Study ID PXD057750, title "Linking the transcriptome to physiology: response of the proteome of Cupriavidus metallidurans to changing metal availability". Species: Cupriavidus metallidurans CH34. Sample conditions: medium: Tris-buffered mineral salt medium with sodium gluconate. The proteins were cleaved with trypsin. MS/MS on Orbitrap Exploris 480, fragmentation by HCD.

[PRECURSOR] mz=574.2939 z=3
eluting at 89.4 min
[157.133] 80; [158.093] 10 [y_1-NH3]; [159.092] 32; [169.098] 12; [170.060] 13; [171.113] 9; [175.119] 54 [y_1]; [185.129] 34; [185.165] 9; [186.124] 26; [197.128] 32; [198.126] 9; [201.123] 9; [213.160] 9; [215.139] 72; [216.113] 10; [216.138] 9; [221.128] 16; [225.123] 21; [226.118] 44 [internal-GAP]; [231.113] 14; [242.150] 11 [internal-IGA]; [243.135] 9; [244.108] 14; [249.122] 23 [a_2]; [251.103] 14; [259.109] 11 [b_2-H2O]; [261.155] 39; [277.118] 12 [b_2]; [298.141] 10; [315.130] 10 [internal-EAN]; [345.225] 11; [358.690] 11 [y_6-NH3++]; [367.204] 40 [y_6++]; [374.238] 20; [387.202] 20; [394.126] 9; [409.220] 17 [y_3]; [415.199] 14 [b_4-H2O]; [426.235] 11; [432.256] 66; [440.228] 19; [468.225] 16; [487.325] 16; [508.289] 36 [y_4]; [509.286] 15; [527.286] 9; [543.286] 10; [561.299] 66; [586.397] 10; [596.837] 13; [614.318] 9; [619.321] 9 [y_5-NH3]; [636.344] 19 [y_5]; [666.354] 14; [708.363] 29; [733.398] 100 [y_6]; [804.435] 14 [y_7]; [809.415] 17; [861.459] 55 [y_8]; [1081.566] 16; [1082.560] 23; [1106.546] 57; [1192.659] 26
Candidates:
1. EFGVEANIGAPQVAYR [secure]
Modifications: none
Monoisotopic mass: 1719.8580 Da
Residues whose order the peaks leave open: E1-F2, G3-I8, A14-Y15